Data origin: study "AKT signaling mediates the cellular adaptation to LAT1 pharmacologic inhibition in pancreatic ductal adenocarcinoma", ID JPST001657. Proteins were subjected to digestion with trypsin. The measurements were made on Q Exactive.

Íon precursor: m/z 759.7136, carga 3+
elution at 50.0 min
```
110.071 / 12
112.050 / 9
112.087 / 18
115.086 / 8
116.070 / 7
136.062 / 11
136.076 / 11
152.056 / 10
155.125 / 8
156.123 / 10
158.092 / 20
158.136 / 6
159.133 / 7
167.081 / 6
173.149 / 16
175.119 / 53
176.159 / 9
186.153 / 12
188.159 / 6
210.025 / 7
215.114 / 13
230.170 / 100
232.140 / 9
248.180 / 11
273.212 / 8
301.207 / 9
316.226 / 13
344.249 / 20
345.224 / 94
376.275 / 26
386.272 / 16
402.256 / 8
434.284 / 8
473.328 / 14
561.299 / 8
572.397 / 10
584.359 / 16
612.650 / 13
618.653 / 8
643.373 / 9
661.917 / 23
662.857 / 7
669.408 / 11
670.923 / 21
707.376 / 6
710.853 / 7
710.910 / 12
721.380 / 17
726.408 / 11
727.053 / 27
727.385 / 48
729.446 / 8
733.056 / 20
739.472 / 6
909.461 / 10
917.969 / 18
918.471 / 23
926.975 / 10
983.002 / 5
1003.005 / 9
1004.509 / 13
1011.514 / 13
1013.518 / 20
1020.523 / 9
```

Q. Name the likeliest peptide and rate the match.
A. [TMT6plex]-RQET[Phospho]ENK[TMT6plex]YETDLGR (0.98)

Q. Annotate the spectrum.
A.
175.119	y1
232.140	y2
345.224	y3
561.299	y5
662.857	y9 2+
727.385	y10 2+
386.272	b1
643.373	b3
158.092	y1-NH3
215.114	y2-NH3
726.408	b4-H3PO4
917.969	b11-H3PO4 2+
727.053	prec-H3PO4 3+
112.087	R-NH3 immonium
136.076	Y immonium
230.170	intact tag
918.471	b11-H3PO4 2+ isotope

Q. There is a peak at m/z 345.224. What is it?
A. The ion y3 accounts for m/z 345.224: the last 3 residues (LGR), charge 1+.

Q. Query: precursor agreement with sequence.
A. The error is -0.6 ppm relative to the theoretical m/z of 759.7141.

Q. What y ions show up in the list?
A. y1, y2, y3, y5, y9 and y10.